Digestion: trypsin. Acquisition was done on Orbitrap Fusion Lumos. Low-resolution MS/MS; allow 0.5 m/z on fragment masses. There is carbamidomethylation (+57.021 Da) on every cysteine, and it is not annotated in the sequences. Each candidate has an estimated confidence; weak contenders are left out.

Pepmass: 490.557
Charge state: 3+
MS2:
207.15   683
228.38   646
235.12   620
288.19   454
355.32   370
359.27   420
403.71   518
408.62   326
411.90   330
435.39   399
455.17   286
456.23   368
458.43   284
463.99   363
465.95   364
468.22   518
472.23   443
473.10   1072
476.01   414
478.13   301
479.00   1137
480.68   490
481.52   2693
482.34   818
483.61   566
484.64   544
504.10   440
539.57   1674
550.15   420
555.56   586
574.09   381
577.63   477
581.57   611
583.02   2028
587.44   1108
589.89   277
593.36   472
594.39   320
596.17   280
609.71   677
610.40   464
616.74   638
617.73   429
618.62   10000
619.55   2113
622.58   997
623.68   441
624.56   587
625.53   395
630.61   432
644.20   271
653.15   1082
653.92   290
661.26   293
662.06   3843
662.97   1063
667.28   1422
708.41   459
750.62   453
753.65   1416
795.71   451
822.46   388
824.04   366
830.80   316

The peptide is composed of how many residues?
Residues: 14.

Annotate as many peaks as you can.
207.15 (a(2)+), 235.12 (b(2)+), 479.00 (y(3)+), 539.57 (y(10)++), 583.02 (y(11)++), 593.36 (y(5)+), 618.62 (y(12)++), 662.06 (y(13)++), 708.41 (y(6)+), 822.46 (y(7)+)

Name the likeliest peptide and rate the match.
FSASAAINDGGWHH, 99%